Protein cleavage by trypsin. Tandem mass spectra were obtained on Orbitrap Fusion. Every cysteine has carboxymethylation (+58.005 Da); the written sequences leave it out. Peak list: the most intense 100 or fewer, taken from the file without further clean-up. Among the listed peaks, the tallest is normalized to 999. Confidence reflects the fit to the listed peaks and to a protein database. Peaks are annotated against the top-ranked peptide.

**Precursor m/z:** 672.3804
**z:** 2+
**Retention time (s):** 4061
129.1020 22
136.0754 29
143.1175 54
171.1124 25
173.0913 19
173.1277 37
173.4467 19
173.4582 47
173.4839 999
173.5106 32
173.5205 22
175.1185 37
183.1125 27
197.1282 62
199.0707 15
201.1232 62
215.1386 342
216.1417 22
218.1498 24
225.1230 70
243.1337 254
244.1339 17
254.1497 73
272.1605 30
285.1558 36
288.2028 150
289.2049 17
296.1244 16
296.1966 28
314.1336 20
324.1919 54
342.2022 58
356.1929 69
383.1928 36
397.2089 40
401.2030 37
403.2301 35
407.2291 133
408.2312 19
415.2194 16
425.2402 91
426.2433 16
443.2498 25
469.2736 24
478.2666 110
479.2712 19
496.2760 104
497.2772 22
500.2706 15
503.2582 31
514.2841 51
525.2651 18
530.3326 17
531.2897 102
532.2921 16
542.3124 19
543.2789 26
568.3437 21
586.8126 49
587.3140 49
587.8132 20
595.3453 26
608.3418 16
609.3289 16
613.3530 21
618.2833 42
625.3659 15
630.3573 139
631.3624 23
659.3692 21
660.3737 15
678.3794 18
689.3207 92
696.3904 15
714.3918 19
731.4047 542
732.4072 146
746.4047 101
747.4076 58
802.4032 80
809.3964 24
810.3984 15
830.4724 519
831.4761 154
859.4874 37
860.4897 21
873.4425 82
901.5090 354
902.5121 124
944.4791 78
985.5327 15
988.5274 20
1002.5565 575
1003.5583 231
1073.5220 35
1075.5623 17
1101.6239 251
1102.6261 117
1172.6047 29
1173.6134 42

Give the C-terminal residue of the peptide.
R (arginine).

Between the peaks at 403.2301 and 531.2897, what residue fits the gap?
Here the gap is 128.0596, a match for glutamine (Q) with its residue mass of 128.0586.

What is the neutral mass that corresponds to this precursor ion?
1342.746 Da = 2 × (m/z − 1.00728).

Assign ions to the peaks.
y_1 +R 175.1185 | y_2 +L 288.2028 | y_3 +D 403.2301 | y_4 +Q 531.2897 | y_5 +V 630.3573 | y_6 +T 731.4047 | y_7 +V 830.4724 | y_8 +A 901.5090 | y_9 +T 1002.5565 | y_10 +V 1101.6239 | b_2 +EI 243.1337 | b_3 +V 342.2022 | b_4 +T 443.2498 | b_5 +A 514.2841 | b_6 +V 613.3530 | y_7-NH3 2+ 407.2291 | y_9-NH3 985.5327 | y_10-H2O 2+ 542.3124 | b_2-H2O 225.1230 | b_3-H2O 324.1919 | b_4-H2O 425.2402 | b_5-H2O 496.2760 | b_6-H2O 595.3453 | b_7-H2O 696.3904 | a_2 215.1386 | int AV-CO 143.1175 | int AV 171.1124 | int TA 173.0913 | int VT-CO 173.1277 | int VT-H2O 183.1125 | int VT 201.1232 | a_2 iso1 216.1417 | y_2 iso1 289.2049 | b_4-H2O iso1 426.2433 | b_5-H2O iso1 497.2772 | y_4 iso1 532.2921 | y_5 iso1 631.3624 | y_6 iso1 732.4072 | y_7 iso1 831.4761 | y_8 iso1 902.5121 | y_9 iso1 1003.5583 | y_10 iso1 1102.6261

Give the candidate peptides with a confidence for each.
EIVTAVTVQDLR, firm, 99%
Another precursor seems to contribute: ASLEAAIADAEQR (2+), giving b_3 272.1605 | b_4 401.2030 | y_4 503.2582 | b_6 543.2789 | y_5 618.2833 | y_6 689.3207 | y_7 802.4032 | y_8 873.4425 | y_9 944.4791 | y_10 1073.5220